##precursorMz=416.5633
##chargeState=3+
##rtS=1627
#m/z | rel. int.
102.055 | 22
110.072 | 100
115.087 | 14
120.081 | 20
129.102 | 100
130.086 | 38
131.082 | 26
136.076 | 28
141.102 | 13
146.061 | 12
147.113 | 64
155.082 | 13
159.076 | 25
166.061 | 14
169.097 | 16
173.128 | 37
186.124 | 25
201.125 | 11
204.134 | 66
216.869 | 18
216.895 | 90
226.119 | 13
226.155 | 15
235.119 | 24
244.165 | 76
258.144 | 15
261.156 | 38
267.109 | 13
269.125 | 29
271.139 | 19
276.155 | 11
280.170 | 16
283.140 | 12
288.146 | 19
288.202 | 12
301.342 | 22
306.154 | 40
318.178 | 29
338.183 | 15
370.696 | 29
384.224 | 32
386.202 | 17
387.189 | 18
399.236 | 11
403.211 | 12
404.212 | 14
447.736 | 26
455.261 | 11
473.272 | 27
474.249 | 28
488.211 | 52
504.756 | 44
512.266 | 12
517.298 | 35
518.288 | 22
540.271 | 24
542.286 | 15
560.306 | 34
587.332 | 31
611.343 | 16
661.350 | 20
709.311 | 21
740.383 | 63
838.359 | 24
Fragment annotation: y1-18 = 129.102 | imm H = 110.072 | y2 = 244.165 | y1 = 147.113 | b3 = 306.154 | y1-17 = 130.086 | y6 = 560.306 | y4-18 = 384.224 | b6 = 587.332 | b5 = 474.249 | y5 = 473.272 | y7 = 661.350 | b3-18 = 288.146 | b2 = 169.097 | y6-18 = 542.286 | y2-18 = 226.155 | a2 = 141.102 | b4 = 403.211 | y5-18 = 455.261
Matches:
- APHPAITSAGTPK (confidence 99%)
Molecular formula: C55H90N16O17; Calculated mass: 1246.6670 Da; Precursor mass error: +0.9 ppm; Share of listed intensity explained: 38%; Cleavages seen: 9 of 12; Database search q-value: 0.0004; Protein: Cyclin-dependent kinase 5 activator 1 (Cdk5r1, P61809); Taxon: Mus musculus

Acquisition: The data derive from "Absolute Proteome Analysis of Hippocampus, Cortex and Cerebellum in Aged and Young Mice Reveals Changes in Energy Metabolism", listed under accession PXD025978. Sample from Mus musculus. Experimental condition: strain: C57BL/10J; extract: SDS lysate, MED FASP LysC and trypsin digest. enzyme=trypsin. Recorded with HCD fragmentation (instrument: Q Exactive HF).